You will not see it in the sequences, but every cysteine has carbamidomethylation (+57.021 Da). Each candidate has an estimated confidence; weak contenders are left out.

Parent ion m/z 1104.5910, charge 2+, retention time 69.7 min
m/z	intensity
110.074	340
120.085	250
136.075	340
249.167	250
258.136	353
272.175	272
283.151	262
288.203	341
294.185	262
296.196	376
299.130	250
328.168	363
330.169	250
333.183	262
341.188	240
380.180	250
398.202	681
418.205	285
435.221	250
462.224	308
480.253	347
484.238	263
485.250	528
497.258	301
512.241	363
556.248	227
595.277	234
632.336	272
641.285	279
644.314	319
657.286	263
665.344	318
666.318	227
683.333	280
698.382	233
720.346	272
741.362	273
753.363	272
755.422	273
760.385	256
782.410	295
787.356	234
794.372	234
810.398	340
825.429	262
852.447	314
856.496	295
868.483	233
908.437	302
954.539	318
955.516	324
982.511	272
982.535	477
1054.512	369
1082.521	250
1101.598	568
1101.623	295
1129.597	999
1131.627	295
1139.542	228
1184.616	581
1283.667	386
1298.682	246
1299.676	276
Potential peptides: {"SNPVVVDTIVMANLGYFQLK": 0.90}
Monoisotopic mass: 2207.1660 Da | Error: +0.6 ppm | Share of listed intensity explained: 22% | Cleavages seen: 8 of 19 | From protein: UDP-glucose:glycoprotein glucosyltransferase 1 (Uggt2, E9Q4X2) | Location: 1105-1124 | Organism: Mus musculus | Precursor neutral mass: 2207.167 Da | Order not shown by the fragments: S1-P3, V5-I9, M11-A12, Y16-K20
Matched peaks:
110.074	340	?
120.085	250	?
136.075	340	imm Y
249.167	250	?
258.136	353	?
272.175	272	?
283.151	262	?
288.203	341	?
294.185	262	?
296.196	376	int. PVV
299.130	250	b3
328.168	363	?
330.169	250	?
333.183	262	?
341.188	240	?
380.180	250	?
398.202	681	b4
418.205	285	?
435.221	250	?
462.224	308	?
480.253	347	b5-NH3
484.238	263	?
485.250	528	?
497.258	301	?
512.241	363	?
556.248	227	?
595.277	234	?
632.336	272	?
641.285	279	?
644.314	319	?
657.286	263	?
665.344	318	?
666.318	227	?
683.333	280	?
698.382	233	y5
720.346	272	?
741.362	273	?
753.363	272	?
755.422	273	y6
760.385	256	?
782.410	295	?
787.356	234	?
794.372	234	?
810.398	340	?
825.429	262	?
852.447	314	?
856.496	295	?
868.483	233	y7
908.437	302	?
954.539	318	?
955.516	324	y17^2
982.511	272	?
982.535	477	y8
1054.512	369	?
1082.521	250	?
1101.598	568	?
1101.623	295	?
1129.597	999	?
1131.627	295	?
1139.542	228	?
1184.616	581	y10
1283.667	386	y11
1298.682	246	?
1299.676	276	?

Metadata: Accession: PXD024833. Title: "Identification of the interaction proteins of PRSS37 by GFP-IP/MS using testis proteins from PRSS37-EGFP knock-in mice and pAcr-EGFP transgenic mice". organism=Mus musculus. Sample details: material: testis; genotype: PRSS37-EGFP knock-in heterozygous; extract: anti-GFP immunoprecipitation. The proteins underwent trypsin digestion. Instrument: TripleTOF 5600.